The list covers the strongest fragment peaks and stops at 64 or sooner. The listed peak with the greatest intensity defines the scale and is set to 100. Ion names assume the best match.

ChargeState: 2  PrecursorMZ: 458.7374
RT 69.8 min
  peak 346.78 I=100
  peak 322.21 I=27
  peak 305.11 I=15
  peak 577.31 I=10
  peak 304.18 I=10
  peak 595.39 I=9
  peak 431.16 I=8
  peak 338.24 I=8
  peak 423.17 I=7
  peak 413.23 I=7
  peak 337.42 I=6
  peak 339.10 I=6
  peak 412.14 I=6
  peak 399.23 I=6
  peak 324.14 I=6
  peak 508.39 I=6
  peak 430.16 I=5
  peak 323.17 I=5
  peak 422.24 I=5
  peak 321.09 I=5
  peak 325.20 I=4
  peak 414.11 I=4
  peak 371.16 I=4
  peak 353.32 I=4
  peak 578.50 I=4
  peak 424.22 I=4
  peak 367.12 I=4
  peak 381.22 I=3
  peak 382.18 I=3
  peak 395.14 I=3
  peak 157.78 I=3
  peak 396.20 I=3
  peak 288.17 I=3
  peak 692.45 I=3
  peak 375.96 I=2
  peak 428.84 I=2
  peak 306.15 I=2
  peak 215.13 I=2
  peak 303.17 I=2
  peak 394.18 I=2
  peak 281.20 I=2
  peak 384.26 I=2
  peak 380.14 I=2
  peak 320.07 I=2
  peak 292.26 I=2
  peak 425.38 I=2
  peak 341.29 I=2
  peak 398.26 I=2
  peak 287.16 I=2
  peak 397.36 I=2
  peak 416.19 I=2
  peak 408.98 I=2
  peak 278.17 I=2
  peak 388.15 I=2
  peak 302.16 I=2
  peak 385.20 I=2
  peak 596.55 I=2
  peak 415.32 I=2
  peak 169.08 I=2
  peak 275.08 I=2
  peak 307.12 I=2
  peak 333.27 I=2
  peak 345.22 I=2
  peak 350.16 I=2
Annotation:
  508.39 y3 +WFR
  692.45 y5 +PS
  346.78 y5++
  577.31 b5-H2O
  304.18 b3-H2O or y2-H2O
  305.11 b3-NH3 or y2-NH3
  322.21 y2 or b3
  595.39 y4 or b5
  578.50 b5-H2O isotope
Best hit: [Gln->pyro-Glu]-QLPSWFR (confidence 0.80)

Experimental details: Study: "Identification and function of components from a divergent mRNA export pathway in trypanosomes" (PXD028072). The analysed material came from Trypanosoma cruzi Dm28c. The sample: strain: Dm28c; genotype: wild type. Cleaved with trypsin. Mass spectrometer used: LTQ Orbitrap XL ETD. Fragments were measured at unit resolution, so match them within 0.5 m/z.